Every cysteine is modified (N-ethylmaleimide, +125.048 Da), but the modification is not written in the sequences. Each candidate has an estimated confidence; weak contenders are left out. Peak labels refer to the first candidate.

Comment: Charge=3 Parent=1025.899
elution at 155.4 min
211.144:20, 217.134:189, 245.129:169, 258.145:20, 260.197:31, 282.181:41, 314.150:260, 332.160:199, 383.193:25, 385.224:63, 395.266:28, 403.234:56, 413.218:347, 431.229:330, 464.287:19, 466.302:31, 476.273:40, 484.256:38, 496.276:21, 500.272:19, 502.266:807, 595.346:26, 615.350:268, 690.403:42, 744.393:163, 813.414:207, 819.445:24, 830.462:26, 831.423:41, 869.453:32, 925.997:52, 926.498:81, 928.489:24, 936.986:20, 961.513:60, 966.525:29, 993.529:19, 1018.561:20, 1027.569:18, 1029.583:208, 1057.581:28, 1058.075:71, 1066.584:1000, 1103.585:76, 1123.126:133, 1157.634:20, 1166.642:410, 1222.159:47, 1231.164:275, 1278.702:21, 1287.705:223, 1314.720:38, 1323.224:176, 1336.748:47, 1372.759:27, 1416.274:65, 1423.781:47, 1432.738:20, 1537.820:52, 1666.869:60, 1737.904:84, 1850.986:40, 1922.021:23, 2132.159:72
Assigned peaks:
260.197  y2 +LK
476.273  y4 +SE
690.403  y6 +TL
819.445  y7 +E
1029.583  y9 +PI
1166.642  y10 +H
1336.748  y12 +GL
1423.781  y13 +S
1537.820  y14 +N
1666.869  y15 +E
1737.904  y16 +A
869.453  y16++
1850.986  y17 +L
925.997  y17++
1922.021  y18 +A
961.513  y18++
2132.159  y20 +PL
1066.584  y20++
1123.126  y21++ +I
1231.164  y23++ +ES
1287.705  y24++ +L
1323.224  y25++ +A
1372.759  y26++ +V
1416.274  y27++ +S
245.129  b2 +[Delta:H(2)C(2)]-AF
332.160  b3 +S
431.229  b4 +V
502.266  b5 +A
615.350  b6 +L
744.393  b7 +E
831.423  b8 +S
1057.581  y20-H2O++
1058.075  y20-NH3++
1157.634  y22-H2O++
1222.159  y23-H2O++
1278.702  y24-H2O++
1314.720  y25-NH3++
314.150  b3-H2O
413.218  b4-H2O
484.256  b5-H2O
813.414  b8-H2O
926.498  b9-H2O
217.134  a2
403.234  a4
211.144  int(IP)
258.145  int(SVA)
282.181  int(PLA)
395.266  int(IPLA)
466.302  int(PLALA)
595.346  int(PLALAE)
Peptide: [Delta:H(2)C(2)]-AFSVALESIPLALAENSGLHPIETLSELK
Confidence: probable
Modified residues: an acetaldehyde adduct on the N-terminus; Matched intensity: 94%; Cleavages seen: 21 of 28; Observed mass: 3074.675 Da; Residues whose order the peaks leave open: A1-F2, P10-L11, G18-L19, P21-I22, T24-L25, S26-E27, L28-K29

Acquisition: The sample originates from Drosophila melanogaster. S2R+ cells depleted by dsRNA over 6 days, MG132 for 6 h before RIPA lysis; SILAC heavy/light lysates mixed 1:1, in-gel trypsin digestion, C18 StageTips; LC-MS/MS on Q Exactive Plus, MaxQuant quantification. Conditions of this sample: strain: S2R+; material: cells; silac mix: Hakai knockdown (heavy) vs lacZ control knockdown (light), forward. Digestion enzyme: trypsin. The instrument was Q Exactive Plus, and the fragmentation method was HCD.